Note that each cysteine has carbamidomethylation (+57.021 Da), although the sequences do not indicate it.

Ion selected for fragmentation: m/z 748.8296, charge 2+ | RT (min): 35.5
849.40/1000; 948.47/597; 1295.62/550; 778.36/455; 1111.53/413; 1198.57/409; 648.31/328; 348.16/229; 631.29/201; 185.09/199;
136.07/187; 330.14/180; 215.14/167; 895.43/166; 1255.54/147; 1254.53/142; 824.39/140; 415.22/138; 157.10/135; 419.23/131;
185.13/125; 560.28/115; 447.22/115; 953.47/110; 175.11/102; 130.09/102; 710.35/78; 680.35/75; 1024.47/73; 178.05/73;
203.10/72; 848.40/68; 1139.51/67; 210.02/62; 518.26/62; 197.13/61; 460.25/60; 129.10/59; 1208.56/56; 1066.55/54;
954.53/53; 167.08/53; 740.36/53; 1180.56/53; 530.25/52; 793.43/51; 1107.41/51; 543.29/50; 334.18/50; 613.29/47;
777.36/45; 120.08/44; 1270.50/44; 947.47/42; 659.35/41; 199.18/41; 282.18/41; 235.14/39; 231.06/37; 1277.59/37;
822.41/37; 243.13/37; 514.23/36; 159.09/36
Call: EIDDEANSYFQR[+10.0083] (fairly high)
Formula: C57[13C]6H91N13[15N]4O25
Precursor mass error: -0.5 ppm
Cleavages seen: 7 of 11
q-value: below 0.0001
Observed mass: 1495.645 Da
Residues whose order the peaks leave open: E1-I2, S8-Y9, F10-Q11
Labelled peaks: immonium F = 120.08 | immonium Y = 136.07 | y1+ = 185.13 | a2+ = 215.14 | b2+ = 243.13 | y3+ = 460.25 | y5+ = 710.35 | y6+ = 824.39 | y7+ = 895.43 | y8+ = 1024.47 | y10+ = 1254.53 | y10+ isotope = 1255.54

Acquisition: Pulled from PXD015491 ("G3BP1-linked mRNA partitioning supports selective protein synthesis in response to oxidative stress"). The sample is from Homo sapiens. Recorded for this sample: strain: PC-3; material: cells; extract: streptavidin pull-down of APEX-biotinylated proteins; silac mix: light empty-vector APEX control and heavy APEX-G3BP1. The proteins had been digested by trypsin. Instrument and fragmentation method: Orbitrap Fusion Lumos, HCD.